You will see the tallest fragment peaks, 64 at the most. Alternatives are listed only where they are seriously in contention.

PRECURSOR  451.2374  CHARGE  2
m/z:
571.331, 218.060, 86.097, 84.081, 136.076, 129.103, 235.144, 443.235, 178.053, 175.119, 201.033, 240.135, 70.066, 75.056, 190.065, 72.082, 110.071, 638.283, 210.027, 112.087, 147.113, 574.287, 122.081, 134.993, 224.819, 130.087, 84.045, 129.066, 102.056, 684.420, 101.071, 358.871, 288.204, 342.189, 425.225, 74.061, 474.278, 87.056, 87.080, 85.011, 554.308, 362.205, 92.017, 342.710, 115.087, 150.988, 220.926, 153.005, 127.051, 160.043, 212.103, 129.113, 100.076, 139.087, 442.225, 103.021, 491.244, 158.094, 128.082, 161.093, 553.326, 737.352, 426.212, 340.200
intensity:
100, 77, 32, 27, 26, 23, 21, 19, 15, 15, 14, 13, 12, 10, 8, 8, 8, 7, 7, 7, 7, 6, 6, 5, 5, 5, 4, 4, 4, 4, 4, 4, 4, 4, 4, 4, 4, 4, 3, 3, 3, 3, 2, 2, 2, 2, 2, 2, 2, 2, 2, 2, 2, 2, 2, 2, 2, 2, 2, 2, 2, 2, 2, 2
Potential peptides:
- GC[Carbamidomethyl]IPGNRK [95%]
PTMs: carbamidomethylation on C2
Formula: C36H64N14O11S
Calculated monoisotopic mass: 900.4600 Da
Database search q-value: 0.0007
Neutral mass: 900.460 Da
Order taken from the database: G1-C2, G5-R7
Labelled peaks: immonium P at 70.066 | immonium K-NH3 at 84.081 | immonium L/I at 86.097 | immonium N at 87.056 | immonium R-NH3 at 112.087 | y1-H2O at 129.103 | immonium R at 129.113 | y1-NH3 at 130.087 | y1 at 147.113 | a2 at 190.065 | b2 at 218.060 | y6(2+) at 342.710 | int. PGNR at 425.225 | y4 at 474.278 | y5-NH3 at 554.308 | y5 at 571.331 | y6 at 684.420 | b7-H2O at 737.352

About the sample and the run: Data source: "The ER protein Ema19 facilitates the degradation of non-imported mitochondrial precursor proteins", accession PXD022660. Species listed for the study: Chlamydomonas reinhardtii and Saccharomyces cerevisiae. Sample details: material: cell lysate; medium: full medium with 2% glucose; extract: GFP-Trap co-immunoprecipitation, on-bead tryptic digest. Cleaved with trypsin. The mass spectrometer was Q Exactive HF. Fragment m/z values are singly charged equivalents where a charge could be assigned, and as recorded otherwise.